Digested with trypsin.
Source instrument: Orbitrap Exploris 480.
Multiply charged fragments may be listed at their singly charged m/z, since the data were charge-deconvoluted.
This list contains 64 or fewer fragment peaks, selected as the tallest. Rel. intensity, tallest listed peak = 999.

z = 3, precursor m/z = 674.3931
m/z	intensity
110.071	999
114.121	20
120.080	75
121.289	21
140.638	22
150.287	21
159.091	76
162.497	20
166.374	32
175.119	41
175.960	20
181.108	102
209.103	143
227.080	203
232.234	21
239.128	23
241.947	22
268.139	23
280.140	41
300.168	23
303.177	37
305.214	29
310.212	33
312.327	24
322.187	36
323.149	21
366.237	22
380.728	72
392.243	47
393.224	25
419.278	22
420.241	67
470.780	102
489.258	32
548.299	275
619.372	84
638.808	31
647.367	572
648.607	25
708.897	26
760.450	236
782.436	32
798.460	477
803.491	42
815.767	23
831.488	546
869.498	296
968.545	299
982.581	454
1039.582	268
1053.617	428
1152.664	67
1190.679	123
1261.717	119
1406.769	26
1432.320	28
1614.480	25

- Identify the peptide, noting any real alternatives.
  (tmtpro)-DQVIAHALAPVLWQR - very strong

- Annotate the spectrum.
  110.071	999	imm. H
114.121	20	n/a
120.080	75	n/a
121.289	21	n/a
140.638	22	n/a
150.287	21	n/a
159.091	76	imm. W
162.497	20	n/a
166.374	32	n/a
175.119	41	y1
175.960	20	n/a
181.108	102	int(AH-CO)
209.103	143	int(AH)
227.080	203	n/a
232.234	21	n/a
239.128	23	n/a
241.947	22	n/a
268.139	23	n/a
280.140	41	int(AHA)
300.168	23	int(LW)
303.177	37	y2
305.214	29	intact tag
310.212	33	int(PVL)
312.327	24	n/a
322.187	36	int(IAH)
323.149	21	n/a
366.237	22	n/a
380.728	72	n/a
392.243	47	a1
393.224	25	int(IAHA)
419.278	22	n/a
420.241	67	b1
470.780	102	n/a
489.258	32	y3
548.299	275	b2
619.372	84	a3
638.808	31	n/a
647.367	572	b3
648.607	25	n/a
708.897	26	n/a
760.450	236	b4
782.436	32	n/a
798.460	477	y6
803.491	42	a5
815.767	23	n/a
831.488	546	b5
869.498	296	y7
968.545	299	b6
982.581	454	y8
1039.582	268	b7
1053.617	428	y9
1152.664	67	b8
1190.679	123	y10
1261.717	119	y11
1406.769	26	n/a
1432.320	28	n/a
1614.480	25	n/a

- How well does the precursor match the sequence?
  That is an error of +1.6 ppm, since the calculated m/z is 674.3920.

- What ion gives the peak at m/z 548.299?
  Peak m/z 548.299 -> b2: the first 2 residues (DQ), charge 1+.